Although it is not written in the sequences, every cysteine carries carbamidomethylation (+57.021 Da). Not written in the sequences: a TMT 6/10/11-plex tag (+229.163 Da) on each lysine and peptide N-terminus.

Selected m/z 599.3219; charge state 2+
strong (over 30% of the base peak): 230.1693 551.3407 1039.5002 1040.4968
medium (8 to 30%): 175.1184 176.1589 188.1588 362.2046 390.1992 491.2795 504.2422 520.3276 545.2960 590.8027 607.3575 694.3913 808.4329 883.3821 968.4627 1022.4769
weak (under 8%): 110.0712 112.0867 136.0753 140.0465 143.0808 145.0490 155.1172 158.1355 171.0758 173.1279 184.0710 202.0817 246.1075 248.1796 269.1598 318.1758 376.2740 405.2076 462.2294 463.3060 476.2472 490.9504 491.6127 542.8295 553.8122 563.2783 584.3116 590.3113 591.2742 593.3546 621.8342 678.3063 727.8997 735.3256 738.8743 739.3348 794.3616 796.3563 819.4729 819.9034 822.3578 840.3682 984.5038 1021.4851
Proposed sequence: CNSSGSK, probability 0.90
Modifications: only the fixed ones
Formula: C42[13C]8H86N12[15N]2O17S
Monoisotopic mass: 1196.6225 Da
Precursor mass error: +5.6 ppm
Explained intensity: 32%
Bond coverage: 6 of 6
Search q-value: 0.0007
Precursor neutral mass: 1196.629 Da
Order not fixed by the main ion series: none
Annotation:
y1 +K 376.27
y2 +S 463.31
y3 +G 520.33
y4 +S 607.36
y5 +S 694.39
y6 +N 808.43
b1 +C 390.20
b2 +N 504.24
b3 +S 591.27
b4 +S 678.31
b5 +G 735.33
b6 +S 822.36
a1 362.20
a2 476.25
a3 563.28
a6 794.36
p-H2O 2+ 590.31
p-NH3 2+ 590.80
intact tag 230.17

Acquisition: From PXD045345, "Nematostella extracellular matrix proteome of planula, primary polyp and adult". The sample material stems from Nematostella vectensis. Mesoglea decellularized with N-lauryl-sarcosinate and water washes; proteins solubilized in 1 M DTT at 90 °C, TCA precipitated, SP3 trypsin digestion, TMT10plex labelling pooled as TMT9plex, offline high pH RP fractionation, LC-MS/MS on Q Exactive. Conditions of this sample: material: decellularized mesoglea (extracellular matrix). Cleaved with trypsin. Instrument for these spectra: Q Exactive.